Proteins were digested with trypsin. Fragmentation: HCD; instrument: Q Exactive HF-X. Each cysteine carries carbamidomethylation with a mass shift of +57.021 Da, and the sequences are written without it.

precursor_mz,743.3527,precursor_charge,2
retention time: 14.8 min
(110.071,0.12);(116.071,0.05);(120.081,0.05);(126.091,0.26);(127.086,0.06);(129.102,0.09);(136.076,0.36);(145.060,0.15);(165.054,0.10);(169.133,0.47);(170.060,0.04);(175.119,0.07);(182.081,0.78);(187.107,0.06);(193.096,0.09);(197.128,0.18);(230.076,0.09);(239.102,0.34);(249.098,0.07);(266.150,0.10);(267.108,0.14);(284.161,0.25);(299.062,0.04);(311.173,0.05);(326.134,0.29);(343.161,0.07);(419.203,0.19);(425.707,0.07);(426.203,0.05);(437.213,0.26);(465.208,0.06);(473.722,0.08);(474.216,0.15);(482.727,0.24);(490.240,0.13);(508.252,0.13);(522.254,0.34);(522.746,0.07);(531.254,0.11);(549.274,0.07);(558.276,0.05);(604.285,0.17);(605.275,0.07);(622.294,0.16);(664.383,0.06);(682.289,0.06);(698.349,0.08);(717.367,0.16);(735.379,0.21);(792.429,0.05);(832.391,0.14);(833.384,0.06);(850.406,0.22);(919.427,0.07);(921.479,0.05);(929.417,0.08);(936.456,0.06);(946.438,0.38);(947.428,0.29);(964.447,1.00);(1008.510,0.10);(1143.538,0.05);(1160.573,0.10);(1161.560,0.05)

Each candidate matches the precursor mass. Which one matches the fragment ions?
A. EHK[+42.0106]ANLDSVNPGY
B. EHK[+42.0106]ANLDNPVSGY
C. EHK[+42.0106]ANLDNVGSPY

B
Matches among the b and y ions: 10 for A, 15 for B and 12 for C.

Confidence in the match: secure
Peak annotations:
* 110.071 = immonium H
* 126.091 = immonium K(ac)-NH3
* 136.076 = immonium Y
* 145.060 = int. SG
* 169.133 = int. PV-CO
* 182.081 = y1
* 187.107 = int. VS
* 197.128 = int. PV
* 230.076 = int. DN
* 239.102 = y2
* 249.098 = b2-H2O
* 266.150 = int. PVS-H2O
* 267.108 = b2
* 284.161 = int. PVS
* 311.173 = int. NPV
* 326.134 = y3
* 343.161 = int. NLD
* 419.203 = b3-H2O
* 425.707 = b7^2
* 437.213 = b3
* 473.722 = b8-H2O^2
* 474.216 = b8-NH3^2
* 482.727 = b8^2
* 490.240 = b4-H2O
* 508.252 = b4
* 522.254 = y5
* 522.746 = b9-NH3^2
* 531.254 = b9^2
* 604.285 = b5-H2O
* 622.294 = b5
* 717.367 = b6-H2O
* 735.379 = b6
* 832.391 = b7-H2O
* 833.384 = b7-NH3
* 850.406 = b7
* 936.456 = a8
* 946.438 = b8-H2O
* 947.428 = b8-NH3
* 964.447 = b8
* 1143.538 = b10-NH3
* 1160.573 = b10